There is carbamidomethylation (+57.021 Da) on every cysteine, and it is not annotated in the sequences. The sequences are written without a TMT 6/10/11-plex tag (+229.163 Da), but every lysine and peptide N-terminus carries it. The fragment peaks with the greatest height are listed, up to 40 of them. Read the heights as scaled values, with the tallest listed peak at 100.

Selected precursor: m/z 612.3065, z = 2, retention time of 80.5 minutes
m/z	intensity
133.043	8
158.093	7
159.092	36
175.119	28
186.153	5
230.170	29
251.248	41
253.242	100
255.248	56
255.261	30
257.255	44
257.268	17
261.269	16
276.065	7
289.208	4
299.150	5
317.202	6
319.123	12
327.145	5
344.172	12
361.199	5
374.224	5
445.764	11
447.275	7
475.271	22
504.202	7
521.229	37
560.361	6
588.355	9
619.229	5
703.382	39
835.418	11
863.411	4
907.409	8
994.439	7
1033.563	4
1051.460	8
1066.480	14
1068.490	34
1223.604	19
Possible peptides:
  SGTIDCWR: 70%
  SGTLDCWR: 25%
Mass alone cannot separate the I and L versions.
Measured neutral mass: 1222.598 Da
Labelled peaks under the best match:
133.043	8	immonium C(cam)
158.093	7	y1-NH3
159.092	36	immonium W
175.119	28	y1
186.153	5	unknown
230.170	29	whole tag
251.248	41	unknown
253.242	100	unknown
255.248	56	unknown
255.261	30	unknown
257.255	44	unknown
257.268	17	unknown
261.269	16	unknown
276.065	7	unknown
289.208	4	a1
299.150	5	unknown
317.202	6	b1
319.123	12	unknown
327.145	5	unknown
344.172	12	y2-NH3
361.199	5	y2
374.224	5	b2
445.764	11	unknown
447.275	7	a3
475.271	22	b3
504.202	7	y3-NH3
521.229	37	y3
560.361	6	a4
588.355	9	b4
619.229	5	y4-NH3
703.382	39	b5
835.418	11	a6
863.411	4	b6
907.409	8	y7
994.439	7	unknown
1033.563	4	unknown
1051.460	8	unknown
1066.480	14	unknown
1068.490	34	unknown
1223.604	19	precursor

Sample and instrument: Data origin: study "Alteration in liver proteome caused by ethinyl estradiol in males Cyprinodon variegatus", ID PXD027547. The biological material was derived from Cyprinodon variegatus. Conditions of this sample: run type: fraction series; material: liver; sex: male; TMT mix: 5 ethinyl estradiol 100 ng/L pools and 5 solvent control (DMSO) pools; time: 7 days exposure. Digestion was done with trypsin. Instrument = LTQ Orbitrap Elite.